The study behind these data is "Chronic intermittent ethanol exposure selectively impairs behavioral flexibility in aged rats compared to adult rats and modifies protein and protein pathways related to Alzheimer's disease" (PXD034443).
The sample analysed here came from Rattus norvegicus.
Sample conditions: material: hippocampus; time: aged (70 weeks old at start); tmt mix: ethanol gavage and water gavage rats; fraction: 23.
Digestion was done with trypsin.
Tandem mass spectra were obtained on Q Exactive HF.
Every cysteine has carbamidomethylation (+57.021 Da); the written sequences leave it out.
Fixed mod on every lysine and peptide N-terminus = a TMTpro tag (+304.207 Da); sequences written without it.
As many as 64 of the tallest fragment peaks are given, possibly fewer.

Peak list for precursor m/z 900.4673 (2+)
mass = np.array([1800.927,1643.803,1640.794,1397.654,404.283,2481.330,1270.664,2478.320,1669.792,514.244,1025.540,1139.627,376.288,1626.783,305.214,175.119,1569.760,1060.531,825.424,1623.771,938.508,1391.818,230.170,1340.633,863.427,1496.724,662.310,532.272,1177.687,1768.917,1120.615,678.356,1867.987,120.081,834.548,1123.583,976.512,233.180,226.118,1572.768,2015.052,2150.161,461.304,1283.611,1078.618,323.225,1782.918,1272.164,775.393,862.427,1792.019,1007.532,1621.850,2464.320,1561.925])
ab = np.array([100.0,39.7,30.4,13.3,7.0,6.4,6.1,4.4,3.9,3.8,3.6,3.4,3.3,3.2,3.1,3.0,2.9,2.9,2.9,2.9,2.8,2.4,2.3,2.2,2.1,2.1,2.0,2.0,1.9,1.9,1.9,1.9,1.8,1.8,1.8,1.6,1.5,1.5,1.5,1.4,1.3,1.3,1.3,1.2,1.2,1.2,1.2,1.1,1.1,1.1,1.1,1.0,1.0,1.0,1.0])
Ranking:
1) VGGCFLSLMPQMR | 90%
Modifications: only the fixed ones | Formula: C72[13C]7H131N19[15N]2O20S3 | Error: -0.9 ppm | Intensity explained: 14% | Bond coverage: 8 of 12 | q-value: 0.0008 | From protein: Rho guanine nucleotide exchange factor 7 (Arhgef7, O55043) | Residues the ladder does not order: G3-C4, M9-M12
Explained peaks: 120.081 = imm F, 175.119 = y1, 305.214 = cleaved tag, 376.288 = a1, 404.283 = b1, 461.304 = b2, 514.244 = y4-NH3, 662.310 = y5, 678.356 = b4, 775.393 = y6, 825.424 = b5, 862.427 = y7, 938.508 = b6, 1007.532 = b7-H2O, 1025.540 = b7, 1120.615 = b8-H2O